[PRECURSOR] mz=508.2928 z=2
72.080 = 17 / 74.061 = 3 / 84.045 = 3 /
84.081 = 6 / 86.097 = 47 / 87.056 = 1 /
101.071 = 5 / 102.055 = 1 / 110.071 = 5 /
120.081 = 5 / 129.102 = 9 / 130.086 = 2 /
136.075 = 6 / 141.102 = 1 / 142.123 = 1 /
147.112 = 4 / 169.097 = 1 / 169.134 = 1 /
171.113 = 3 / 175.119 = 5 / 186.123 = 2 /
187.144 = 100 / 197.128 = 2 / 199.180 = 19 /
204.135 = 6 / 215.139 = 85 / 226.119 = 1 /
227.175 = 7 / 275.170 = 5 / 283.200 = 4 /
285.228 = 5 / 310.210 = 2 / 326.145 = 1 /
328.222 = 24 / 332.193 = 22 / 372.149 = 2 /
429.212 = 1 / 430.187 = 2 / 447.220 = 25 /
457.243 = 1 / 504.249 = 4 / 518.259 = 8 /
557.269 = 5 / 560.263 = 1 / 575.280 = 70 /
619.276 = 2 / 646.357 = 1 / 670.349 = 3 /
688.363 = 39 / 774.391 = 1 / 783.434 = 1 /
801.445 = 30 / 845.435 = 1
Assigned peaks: 74.06 [a1], 84.08 [immonium K-NH3], 86.10 [immonium L/I], 129.10 [y1-H2O], 130.09 [y1-NH3], 147.11 [y1], 171.11 [int IG], 186.12 [y2-H2O], 187.14 [a2], 197.13 [b2-H2O], 199.18 [int LL-CO], 204.14 [y2], 215.14 [b2], 227.18 [int LL], 275.17 [y3], 310.21 [b3-H2O], 328.22 [b3], 332.19 [y4], 430.19 [y5-NH3], 447.22 [y5], 518.26 [y6], 575.28 [y7], 688.36 [y8], 801.45 [y9]
Top hit: TLLIGAN[Deamidated]GAGK
Confidence in the match: 99%
Runners-up: nothing close
Modifications: deamidation on N7; Calculated monoisotopic mass: 1014.5710 Da; Precursor error: +0.1 ppm; Bond coverage: 9 of 10; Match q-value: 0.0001; Protein match: ABC transporter domain-containing protein (SMACR_04489, A0A8S8ZZH6); Protein positions: 40-50; Protein's organism: Sordaria macrospora; Observed mass: 1014.571 Da

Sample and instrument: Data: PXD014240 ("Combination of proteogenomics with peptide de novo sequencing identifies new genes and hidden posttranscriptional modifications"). The material is from Sordaria macrospora. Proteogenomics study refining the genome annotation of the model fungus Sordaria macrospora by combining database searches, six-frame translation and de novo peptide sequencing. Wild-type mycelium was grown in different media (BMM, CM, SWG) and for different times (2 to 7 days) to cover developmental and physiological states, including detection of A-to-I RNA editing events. The sample: strain: R19027 (wild type); genotype: wild type; genome: PRJNA391581; material: mycelium; time: 7 days; medium: BMM liquid medium; method: trypsin digestion, pH 8. Digestion: trypsin.